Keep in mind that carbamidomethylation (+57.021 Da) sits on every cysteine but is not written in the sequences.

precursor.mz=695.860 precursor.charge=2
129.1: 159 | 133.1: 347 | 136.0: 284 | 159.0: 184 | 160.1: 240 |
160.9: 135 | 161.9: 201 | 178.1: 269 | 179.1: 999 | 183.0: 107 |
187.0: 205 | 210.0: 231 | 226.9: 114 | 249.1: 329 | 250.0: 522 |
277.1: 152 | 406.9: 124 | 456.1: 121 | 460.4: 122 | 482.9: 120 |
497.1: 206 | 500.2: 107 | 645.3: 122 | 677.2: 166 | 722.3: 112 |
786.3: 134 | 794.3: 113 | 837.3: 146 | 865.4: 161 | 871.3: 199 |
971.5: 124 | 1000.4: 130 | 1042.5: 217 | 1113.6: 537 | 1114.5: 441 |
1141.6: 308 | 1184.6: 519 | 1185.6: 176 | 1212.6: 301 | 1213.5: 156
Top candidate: LYLVRPEQAAAC - very strong
Modifications: only the fixed ones
Calculated monoisotopic mass: 1389.7075 Da
Matched intensity: 54%
Bond coverage: 4 of 11
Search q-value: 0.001
Termini: one end was not made by the enzyme
Identified fragments:
y1: 179.1
y2: 250.0
y10: 1114.5
b2: 277.1
b5: 645.3
b10: 1141.6
b11: 1212.6
y1-NH3: 161.9
a2: 249.1
a9: 1042.5
a10: 1113.6
a11: 1184.6
imm. Y: 136.0
b11 isotope: 1213.5

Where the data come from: The proteins had been digested by trypsin. The peptide ions were fragmented by HCD. Low-resolution MS/MS; allow 0.5 m/z on fragment masses.